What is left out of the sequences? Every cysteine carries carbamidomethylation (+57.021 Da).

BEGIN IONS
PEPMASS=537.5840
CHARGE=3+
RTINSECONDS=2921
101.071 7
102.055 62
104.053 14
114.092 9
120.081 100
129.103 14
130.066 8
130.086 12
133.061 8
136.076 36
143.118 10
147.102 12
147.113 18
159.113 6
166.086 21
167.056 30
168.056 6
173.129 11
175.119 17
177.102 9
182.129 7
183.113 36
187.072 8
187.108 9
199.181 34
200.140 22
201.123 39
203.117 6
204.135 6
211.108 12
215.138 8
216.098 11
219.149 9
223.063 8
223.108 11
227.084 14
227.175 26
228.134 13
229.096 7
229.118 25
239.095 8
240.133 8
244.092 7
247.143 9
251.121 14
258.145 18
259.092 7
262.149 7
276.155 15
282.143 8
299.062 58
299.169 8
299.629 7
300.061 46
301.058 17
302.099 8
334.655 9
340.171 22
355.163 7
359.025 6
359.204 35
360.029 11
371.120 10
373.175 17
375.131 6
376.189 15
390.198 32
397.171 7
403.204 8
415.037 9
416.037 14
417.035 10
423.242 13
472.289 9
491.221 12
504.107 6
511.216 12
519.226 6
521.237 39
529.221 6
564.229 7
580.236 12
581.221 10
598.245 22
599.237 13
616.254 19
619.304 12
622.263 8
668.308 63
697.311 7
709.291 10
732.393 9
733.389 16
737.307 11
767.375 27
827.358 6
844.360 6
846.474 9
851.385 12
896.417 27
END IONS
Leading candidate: QVADDSVEVFMNEK
Estimated confidence: 99%
Modifications: none
Chemical formula: C68H107N17O26S
Mass error: +0.5 ppm
Share of listed intensity explained: 41%
Backbone bonds with an ion: 11 of 13
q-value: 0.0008
Ion assignments:
101.071 → a1
102.055 → Imm-E
104.053 → Imm-M
120.081 → Imm-F
129.103 → y1-H2O
130.066 → y2-NH3²⁺
130.086 → y1-NH3
147.113 → y1
200.140 → a2
211.108 → b2-NH3
228.134 → b2
258.145 → y2-H2O
276.155 → y2
282.143 → b3-NH3
299.169 → b3
302.099 → internal ADD
334.655 → y5²⁺
373.175 → y3-NH3
375.131 → internal MNE
390.198 → y3
397.171 → b4-NH3
511.216 → b5-H2O
521.237 → y4
529.221 → b5
598.245 → b6-H2O
599.237 → b6-NH3
616.254 → b6
668.308 → y5
697.311 → b7-H2O
767.375 → y6
844.360 → b8
896.417 → y7

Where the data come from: Protein cleavage by trypsin. Acquisition: HCD on Q Exactive HF.